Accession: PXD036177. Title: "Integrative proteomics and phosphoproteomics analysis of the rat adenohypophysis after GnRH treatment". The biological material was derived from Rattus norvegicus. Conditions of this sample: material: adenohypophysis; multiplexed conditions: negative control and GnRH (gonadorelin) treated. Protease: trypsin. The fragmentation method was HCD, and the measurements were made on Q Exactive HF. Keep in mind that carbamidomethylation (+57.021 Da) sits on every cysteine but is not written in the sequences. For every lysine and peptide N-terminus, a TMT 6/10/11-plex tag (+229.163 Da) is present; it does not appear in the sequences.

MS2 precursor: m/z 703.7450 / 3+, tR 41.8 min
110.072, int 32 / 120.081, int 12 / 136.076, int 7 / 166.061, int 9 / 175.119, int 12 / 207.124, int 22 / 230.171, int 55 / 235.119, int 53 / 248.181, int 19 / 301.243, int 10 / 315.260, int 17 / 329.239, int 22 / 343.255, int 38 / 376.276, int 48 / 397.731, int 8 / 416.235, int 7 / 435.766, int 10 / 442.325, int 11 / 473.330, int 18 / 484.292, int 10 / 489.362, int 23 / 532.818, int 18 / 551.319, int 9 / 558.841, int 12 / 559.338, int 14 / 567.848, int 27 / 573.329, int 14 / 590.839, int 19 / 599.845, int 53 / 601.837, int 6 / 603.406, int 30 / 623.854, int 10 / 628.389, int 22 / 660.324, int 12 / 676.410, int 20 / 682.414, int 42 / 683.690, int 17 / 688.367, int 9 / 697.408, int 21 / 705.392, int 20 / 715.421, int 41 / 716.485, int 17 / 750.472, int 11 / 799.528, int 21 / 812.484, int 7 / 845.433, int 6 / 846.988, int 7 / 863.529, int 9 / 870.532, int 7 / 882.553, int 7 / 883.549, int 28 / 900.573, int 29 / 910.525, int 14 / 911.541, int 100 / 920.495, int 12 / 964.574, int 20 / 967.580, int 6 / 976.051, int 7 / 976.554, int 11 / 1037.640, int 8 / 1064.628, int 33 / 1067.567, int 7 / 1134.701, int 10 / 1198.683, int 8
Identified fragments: {"Imm-H": 110.072, "internal PH-CO": 207.124, "intact tag": 230.171, "internal PH": 235.119, "a(1)": 301.243, "b(1)": 329.239, "y(1)": 376.276, "b(2)": 442.325, "y(2)": 489.362, "y(7) 2+": 551.319, "y(8)-CH4SO 2+": 567.848, "b(9) 2+": 573.329, "y(8)-H2O 2+": 590.839, "y(8) 2+": 599.845, "y(3)": 603.406, "b(10) 2+": 623.854, "b(4)": 628.389, "p-CH4SO 3+": 682.414, "b(11)-H2O 2+": 688.367, "b(5)-H2O": 697.408, "b(5)": 715.421, "y(4)": 716.485, "y(5)-CH4SO": 799.528, "y(5)": 863.529, "a(7)": 883.549, "y(6)-CH4SO": 900.573, "b(7)": 911.541, "y(6)": 964.574, "y(7)-CH4SO": 1037.640, "y(8)": 1198.683}
Possible sequences:
- VLGESPVPHTM(ox)LNLK - 0.99
Elemental formula: C89[13C]8H163N21[15N]2O26S | Calculated mass: 2108.2069 Da | Precursor error: +3.0 ppm